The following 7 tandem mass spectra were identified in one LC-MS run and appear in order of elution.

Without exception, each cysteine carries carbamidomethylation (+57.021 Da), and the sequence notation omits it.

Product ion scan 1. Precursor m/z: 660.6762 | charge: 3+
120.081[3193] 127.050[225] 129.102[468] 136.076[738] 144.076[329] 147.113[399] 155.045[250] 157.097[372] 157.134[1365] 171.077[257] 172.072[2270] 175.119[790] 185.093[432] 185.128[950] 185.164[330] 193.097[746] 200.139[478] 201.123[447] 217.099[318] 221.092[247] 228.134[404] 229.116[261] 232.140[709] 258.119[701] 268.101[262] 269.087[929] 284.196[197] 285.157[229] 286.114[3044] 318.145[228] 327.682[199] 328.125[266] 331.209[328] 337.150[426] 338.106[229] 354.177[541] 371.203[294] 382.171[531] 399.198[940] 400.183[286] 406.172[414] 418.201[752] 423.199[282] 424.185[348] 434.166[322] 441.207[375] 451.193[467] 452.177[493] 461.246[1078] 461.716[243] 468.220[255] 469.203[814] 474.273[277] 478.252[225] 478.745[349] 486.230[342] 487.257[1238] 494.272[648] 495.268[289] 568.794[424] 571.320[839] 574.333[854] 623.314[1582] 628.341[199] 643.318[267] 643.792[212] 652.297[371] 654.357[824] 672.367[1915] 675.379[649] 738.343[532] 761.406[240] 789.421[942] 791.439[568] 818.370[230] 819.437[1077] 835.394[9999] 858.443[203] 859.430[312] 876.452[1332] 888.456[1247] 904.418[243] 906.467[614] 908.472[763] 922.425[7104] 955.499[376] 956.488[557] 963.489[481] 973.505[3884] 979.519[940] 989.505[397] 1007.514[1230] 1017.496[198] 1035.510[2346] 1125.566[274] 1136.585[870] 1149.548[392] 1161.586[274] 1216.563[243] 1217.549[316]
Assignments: 175.119 y1 +R, 461.246 y4 +SQA, 574.333 y5 +L, 675.379 y6 +T, 789.421 y7 +N, 876.452 y8 +S, 973.505 y9 +P, 487.257 y9^2, 1161.586 y11 +ST, 672.367 b6, 819.437 b7 +F, 906.467 b8 +S, 1007.514 b9 +T, 858.443 y8-H2O, 859.430 y8-NH3, 955.499 y9-H2O, 956.488 y9-NH3, 478.252 y9-H2O^2, 478.745 y9-NH3^2, 120.081 b2-NH3^2, 654.357 b6-H2O, 327.682 b6-H2O^2, 888.456 b8-H2O, 989.505 b9-H2O, 791.439 a7, 979.519 a9, 400.183 int(TPSN)
Proposed sequence: RVISESFSTPSNTLSQAR (99%)
Calculated monoisotopic mass: 1979.0072 Da
Probably mixed in: NGNLSPDEYVGR (2+, m/z 660.81): 172.072 b2, 232.140 y2, 286.114 b3, 331.209 y3, 399.198 b4, 486.230 b5, 494.272 y4, 623.314 y5, 738.343 y6, 835.394 y7, 922.425 y8, 1035.510 y9, 1149.548 y10

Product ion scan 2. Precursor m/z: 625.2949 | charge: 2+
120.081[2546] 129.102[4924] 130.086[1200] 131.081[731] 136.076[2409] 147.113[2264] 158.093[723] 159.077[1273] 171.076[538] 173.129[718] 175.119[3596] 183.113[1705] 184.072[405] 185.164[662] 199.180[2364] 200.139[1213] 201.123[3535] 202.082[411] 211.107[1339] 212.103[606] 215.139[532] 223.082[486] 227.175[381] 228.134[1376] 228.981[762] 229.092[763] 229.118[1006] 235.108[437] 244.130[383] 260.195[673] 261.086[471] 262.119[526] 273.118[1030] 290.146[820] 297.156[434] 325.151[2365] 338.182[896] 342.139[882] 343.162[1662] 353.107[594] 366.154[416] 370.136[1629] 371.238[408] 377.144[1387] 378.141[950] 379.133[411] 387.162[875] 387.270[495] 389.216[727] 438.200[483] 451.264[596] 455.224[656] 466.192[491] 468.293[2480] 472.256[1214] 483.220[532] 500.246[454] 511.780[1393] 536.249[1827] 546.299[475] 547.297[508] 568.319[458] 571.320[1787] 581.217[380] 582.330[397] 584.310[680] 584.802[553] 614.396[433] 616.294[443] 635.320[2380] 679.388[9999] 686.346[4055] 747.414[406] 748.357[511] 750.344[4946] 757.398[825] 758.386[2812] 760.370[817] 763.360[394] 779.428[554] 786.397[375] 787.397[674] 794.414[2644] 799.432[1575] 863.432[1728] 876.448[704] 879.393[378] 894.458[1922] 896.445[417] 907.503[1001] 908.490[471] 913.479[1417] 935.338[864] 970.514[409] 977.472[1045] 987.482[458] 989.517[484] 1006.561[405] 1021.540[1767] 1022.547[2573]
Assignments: 175.119 y1 +R, 290.146 y2 +D, 389.216 y3 +V, 536.249 y4 +M(+15.99), 635.320 y5 +V, 750.344 y6 +D, 863.432 y7 +L, 977.472 y8 +N, 159.077 b2 +TG, 273.118 b3 +N, 387.162 b4 +N, 500.246 b5 +L, 158.093 y1-NH3, 571.320 y5-CH4SO, 686.346 y6-CH4SO, 799.432 y7-CH4SO, 913.479 y8-CH4SO, 370.136 b4-NH3, 483.220 b5-NH3, 896.445 b9-CH4SO, 131.081 a2, 616.294 parent-H2O^2, 343.162 int(NLD)
Proposed sequence: TGNNLDVM(+15.99)VDR (99%)
Calculated monoisotopic mass: 1248.5769 Da

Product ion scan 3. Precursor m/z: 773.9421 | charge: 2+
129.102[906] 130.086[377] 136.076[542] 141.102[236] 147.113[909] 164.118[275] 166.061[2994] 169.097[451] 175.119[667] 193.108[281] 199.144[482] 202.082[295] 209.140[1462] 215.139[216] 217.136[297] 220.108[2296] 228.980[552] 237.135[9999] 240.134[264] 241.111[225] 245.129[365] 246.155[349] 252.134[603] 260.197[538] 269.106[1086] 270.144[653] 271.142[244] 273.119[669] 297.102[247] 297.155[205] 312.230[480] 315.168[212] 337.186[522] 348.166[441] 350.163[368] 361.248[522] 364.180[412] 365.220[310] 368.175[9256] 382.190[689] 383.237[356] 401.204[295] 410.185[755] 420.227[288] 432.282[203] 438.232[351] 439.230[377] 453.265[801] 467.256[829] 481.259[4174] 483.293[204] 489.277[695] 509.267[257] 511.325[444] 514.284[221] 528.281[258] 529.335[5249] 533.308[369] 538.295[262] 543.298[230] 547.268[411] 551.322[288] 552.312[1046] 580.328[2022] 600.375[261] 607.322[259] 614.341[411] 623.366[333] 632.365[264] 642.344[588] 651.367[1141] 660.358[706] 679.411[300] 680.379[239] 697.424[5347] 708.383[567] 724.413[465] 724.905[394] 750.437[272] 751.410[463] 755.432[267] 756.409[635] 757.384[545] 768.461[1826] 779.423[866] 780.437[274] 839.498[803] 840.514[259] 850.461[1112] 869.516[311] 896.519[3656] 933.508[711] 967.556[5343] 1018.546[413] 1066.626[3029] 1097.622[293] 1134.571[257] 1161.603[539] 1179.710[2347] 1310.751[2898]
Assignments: 147.113 y1 +K, 260.197 y2 +L, 361.248 y3 +T, 432.282 y4 +A, 529.335 y5 +P, 600.375 y6 +A, 697.424 y7 +P, 768.461 y8 +A, 839.498 y9 +A, 896.519 y10 +G, 967.556 y11 +A, 1066.626 y12 +V, 1179.710 y13 +L, 1310.751 y14 +M, 724.413 y15^2 +H, 237.135 b2 +VH, 368.175 b3 +M, 481.259 b4 +L, 580.328 b5 +V, 651.367 b6 +A, 708.383 b7 +G, 779.423 b8 +A, 850.461 b9 +A, 1018.546 b11 +PA, 129.102 y1-H2O, 130.086 y1-NH3, 511.325 y5-H2O, 679.411 y7-H2O, 350.163 b3-H2O, 209.140 a2, 453.265 a4, 623.366 a6, 141.102 int(AP-CO), 169.097 int(AP), 215.139 int(TL), 217.136 int(ML-CO), 240.134 int(AAP), 241.111 int(HM-CO), 245.129 int(ML), 252.134 int(PAT-H2O), 269.106 int(HM), 270.144 int(PAT), 271.142 int(AGAA), 297.155 int(GAAP), 337.186 int(APAP), 382.190 int(HML), 438.232 int(PAPAT), 551.322 int(PAPATL)
Proposed sequence: VHMLVAGAAPAPATLK (99%)
Calculated monoisotopic mass: 1545.8701 Da

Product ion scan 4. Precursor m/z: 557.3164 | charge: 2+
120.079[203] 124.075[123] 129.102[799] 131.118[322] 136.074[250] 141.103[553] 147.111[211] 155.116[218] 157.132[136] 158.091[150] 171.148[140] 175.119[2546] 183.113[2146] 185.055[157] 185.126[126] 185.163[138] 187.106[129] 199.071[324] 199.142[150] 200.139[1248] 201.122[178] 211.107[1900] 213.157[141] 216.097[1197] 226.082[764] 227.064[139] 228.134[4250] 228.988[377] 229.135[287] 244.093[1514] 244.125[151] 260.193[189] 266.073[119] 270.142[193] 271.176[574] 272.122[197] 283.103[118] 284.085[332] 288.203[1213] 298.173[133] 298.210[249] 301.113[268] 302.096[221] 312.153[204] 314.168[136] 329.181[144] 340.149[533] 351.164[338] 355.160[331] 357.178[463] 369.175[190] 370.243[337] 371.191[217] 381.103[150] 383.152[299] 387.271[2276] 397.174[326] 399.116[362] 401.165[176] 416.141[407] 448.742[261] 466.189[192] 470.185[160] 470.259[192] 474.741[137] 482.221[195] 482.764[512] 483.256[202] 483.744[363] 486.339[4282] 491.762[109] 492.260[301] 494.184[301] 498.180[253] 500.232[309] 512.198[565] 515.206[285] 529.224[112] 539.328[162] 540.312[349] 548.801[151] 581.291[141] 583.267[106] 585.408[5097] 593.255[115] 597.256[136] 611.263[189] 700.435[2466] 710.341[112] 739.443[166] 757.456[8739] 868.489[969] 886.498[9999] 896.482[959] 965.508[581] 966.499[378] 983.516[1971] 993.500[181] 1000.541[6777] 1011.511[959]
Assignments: 175.119 y1 +R, 288.203 y2 +I, 387.271 y3 +V, 486.339 y4 +V, 585.408 y5 +V, 700.435 y6 +D, 757.456 y7 +G, 886.498 y8 +E, 1000.541 y9 +N, 228.134 b2 +IN, 357.178 b3 +E, 529.224 b5 +GD, 158.091 y1-NH3, 271.176 y2-NH3, 370.243 y3-NH3, 739.443 y7-H2O, 868.489 y8-H2O, 983.516 y9-NH3, 492.260 y9-NH3^2, 211.107 b2-NH3, 340.149 b3-NH3, 397.174 b4-NH3, 512.198 b5-NH3, 611.263 b6-NH3, 710.341 b7-NH3, 200.139 a2, 329.181 a3, 548.801 parent-NH3^2, 171.148 int(VV-CO), 185.163 int(VI-CO), 199.142 int(VV), 213.157 int(VI), 216.097 int(NE-CO), 226.082 int(NE-H2O), 244.093 int(NE), 272.122 int(GDV), 283.103 int(NEG-H2O), 284.085 int(EGD-H2O), 298.210 int(VVV), 301.113 int(NEG), 302.096 int(EGD), 371.191 int(GDVV), 401.165 int(EGDV), 416.141 int(NEGD), 229.135 b2 iso1
Proposed sequence: INEGDVVVIR (99%)
Calculated monoisotopic mass: 1112.6190 Da

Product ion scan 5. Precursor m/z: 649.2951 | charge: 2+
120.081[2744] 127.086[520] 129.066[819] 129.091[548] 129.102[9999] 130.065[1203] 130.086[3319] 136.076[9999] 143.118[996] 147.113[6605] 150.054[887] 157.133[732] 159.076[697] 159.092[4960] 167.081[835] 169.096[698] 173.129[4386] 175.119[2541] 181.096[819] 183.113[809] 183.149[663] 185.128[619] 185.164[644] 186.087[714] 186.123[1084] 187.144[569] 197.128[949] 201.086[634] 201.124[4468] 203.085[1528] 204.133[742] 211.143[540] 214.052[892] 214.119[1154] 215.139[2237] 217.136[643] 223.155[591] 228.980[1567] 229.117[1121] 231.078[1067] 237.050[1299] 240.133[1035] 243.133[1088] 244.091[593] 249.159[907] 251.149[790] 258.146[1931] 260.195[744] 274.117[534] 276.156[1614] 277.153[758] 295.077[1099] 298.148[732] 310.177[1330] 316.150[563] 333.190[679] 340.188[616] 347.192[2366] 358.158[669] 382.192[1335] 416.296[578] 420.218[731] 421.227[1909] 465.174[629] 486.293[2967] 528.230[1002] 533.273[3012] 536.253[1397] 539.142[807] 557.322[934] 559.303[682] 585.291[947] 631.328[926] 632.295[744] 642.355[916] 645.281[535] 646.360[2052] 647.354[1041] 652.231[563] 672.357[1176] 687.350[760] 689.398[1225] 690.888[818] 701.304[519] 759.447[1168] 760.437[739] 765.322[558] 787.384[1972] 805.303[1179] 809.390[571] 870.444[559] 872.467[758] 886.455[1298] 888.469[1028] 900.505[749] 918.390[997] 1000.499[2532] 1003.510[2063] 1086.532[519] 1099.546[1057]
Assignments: 147.113 y1 +K, 276.156 y2 +E, 347.192 y3 +A, 533.273 y4 +W, 646.360 y5 +L, 759.447 y6 +I, 888.469 y7 +E, 1003.510 y8 +D, 295.077 b2 +M(+15.99)M(+15.99), 539.142 b4 +DE, 652.231 b5 +I, 765.322 b6 +L, 129.102 y1-H2O, 130.086 y1-NH3, 258.146 y2-H2O, 231.078 b2-CH4SO, 358.158 int(DEI), 159.092 Imm-W
Proposed sequence: M(+15.99)M(+15.99)DEILWAEK (99%)
Calculated monoisotopic mass: 1296.5730 Da

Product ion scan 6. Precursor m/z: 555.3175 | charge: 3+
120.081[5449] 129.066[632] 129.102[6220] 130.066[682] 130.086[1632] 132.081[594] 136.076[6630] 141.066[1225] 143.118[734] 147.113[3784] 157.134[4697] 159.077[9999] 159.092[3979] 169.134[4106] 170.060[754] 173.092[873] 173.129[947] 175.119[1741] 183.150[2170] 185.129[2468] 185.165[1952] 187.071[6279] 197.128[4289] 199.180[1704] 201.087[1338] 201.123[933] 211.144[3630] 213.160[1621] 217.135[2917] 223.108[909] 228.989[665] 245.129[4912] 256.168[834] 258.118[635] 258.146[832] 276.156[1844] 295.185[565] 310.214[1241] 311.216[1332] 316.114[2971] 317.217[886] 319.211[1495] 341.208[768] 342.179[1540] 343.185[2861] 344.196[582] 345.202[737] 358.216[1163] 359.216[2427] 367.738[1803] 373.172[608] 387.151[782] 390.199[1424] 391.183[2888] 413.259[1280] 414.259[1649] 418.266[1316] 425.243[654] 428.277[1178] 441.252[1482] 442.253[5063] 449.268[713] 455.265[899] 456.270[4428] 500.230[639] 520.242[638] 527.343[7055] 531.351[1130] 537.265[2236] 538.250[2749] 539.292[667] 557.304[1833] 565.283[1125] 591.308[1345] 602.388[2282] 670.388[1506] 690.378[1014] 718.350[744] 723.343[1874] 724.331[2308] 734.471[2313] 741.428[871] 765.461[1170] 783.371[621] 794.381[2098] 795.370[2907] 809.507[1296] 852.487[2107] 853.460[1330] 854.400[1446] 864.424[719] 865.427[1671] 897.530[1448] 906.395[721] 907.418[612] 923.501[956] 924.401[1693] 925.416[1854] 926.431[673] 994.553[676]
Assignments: 147.113 y1 +K, 317.217 y3 +GL, 418.266 y4 +T, 531.351 y5 +L, 602.388 y6 +A, 765.461 y7 +Y, 852.487 y8 +S, 994.553 y10 +AA, 557.304 b6, 670.388 b7 +I, 741.428 b8 +A, 129.102 y1-H2O, 130.086 y1-NH3, 201.123 y4-NH3^2, 539.292 b6-H2O, 441.252 b10-H2O^2, 136.076 Imm-Y
Proposed sequence: AKNTAAIAASYALTGLK (99%)
Calculated monoisotopic mass: 1662.9305 Da

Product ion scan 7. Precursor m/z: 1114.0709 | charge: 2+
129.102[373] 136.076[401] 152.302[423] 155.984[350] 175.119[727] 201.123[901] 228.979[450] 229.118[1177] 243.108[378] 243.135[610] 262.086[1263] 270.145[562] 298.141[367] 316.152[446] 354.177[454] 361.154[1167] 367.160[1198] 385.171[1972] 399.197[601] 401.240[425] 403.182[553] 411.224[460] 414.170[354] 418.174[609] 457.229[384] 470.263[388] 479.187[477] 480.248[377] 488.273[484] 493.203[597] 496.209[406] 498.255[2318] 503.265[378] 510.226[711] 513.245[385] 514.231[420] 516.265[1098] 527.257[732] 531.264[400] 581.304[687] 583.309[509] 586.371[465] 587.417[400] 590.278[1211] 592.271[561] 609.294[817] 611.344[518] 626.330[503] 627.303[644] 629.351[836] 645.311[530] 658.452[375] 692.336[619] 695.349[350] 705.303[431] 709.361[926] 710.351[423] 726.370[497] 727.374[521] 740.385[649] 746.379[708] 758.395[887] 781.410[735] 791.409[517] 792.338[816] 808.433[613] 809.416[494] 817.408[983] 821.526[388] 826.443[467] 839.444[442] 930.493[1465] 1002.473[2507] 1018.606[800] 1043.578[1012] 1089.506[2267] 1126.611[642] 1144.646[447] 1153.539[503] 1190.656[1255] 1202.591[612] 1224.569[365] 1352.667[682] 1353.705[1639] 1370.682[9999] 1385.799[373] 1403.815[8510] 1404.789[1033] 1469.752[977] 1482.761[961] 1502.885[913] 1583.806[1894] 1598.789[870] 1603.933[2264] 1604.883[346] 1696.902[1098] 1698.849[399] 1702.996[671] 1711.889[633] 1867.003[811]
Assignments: 175.119 y1 +R, 586.371 y6, 1018.606 y10, 1190.656 y12 +GD, 1353.705 y13 +Y, 1482.761 y14 +E, 1583.806 y15 +T, 1696.902 y16 +L, 262.086 b2 +M(+15.99)N, 531.264 b5 +IGV, 513.245 b5-H2O, 514.231 b5-NH3, 626.330 b6-H2O, 727.374 b7-H2O, 503.265 a5, 136.076 Imm-Y
Proposed sequence: M(+15.99)NIGVLTEYGDFATLAGGIIR (90%)
Calculated monoisotopic mass: 2226.1355 Da

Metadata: Recorded for this sample: organism: Metallosphaera javensis and Candidatus Micrarchaeota ARM-1; material: whole cells; treatment: co-culture with symbiont ARM-1. The enzyme used for digestion was trypsin. Note that the data were acquired on Orbitrap Exploris 480 with HCD fragmentation.